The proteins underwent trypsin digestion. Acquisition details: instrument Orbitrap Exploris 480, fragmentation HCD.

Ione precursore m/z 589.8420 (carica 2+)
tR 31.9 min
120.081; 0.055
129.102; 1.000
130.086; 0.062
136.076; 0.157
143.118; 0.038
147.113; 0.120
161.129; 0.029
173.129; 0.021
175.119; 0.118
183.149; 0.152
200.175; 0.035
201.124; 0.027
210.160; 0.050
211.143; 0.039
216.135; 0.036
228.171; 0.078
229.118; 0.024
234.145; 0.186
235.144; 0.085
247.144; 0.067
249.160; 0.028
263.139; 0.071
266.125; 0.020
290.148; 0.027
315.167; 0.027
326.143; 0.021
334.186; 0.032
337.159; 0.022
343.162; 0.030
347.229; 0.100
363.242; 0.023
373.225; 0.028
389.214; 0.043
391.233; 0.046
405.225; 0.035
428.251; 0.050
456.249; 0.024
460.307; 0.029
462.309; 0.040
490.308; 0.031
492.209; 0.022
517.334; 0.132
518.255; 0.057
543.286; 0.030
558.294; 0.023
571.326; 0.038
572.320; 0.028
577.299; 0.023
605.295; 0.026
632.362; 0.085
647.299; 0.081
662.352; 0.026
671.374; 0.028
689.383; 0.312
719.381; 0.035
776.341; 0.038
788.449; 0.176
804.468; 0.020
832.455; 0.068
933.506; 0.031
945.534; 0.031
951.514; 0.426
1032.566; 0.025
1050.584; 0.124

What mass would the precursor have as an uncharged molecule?
(m/z − 1.00728) × 2 = 1177.669 Da.

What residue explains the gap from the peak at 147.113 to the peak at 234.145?
The separation is 87.032, consistent with serine (S) at residue mass 87.032.

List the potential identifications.
KVYVGN[+0.9840]GILSK
Confidence: high, 99%
Not ruled out: nothing close

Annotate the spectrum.
129.102 y1-H2O | 130.086 y1-NH3 | 136.076 Imm-Y | 147.113 y1 | 173.129 int. LS-CO | 200.175 a2 | 201.124 int. LS | 210.160 b2-H2O | 211.143 b2-NH3 | 216.135 y2-H2O | 228.171 b2 | 234.145 y2 | 235.144 int. VY-CO | 263.139 int. VY | 343.162 int. GN[+0.9840]GI | 347.229 y3 | 363.242 a3 | 373.225 b3-H2O | 391.233 b3 | 517.334 y5 | 632.362 y6 | 662.352 b6 | 671.374 y7-H2O | 689.383 y7 | 788.449 y8 | 832.455 b8 | 933.506 y9-H2O | 945.534 b9 | 951.514 y9 | 1032.566 b10 | 1050.584 y10

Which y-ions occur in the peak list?
y1, y2, y3, y5, y6, y7, y8, y9 and y10.

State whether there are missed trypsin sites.
Cleavage was missed after K1, for a total of 1.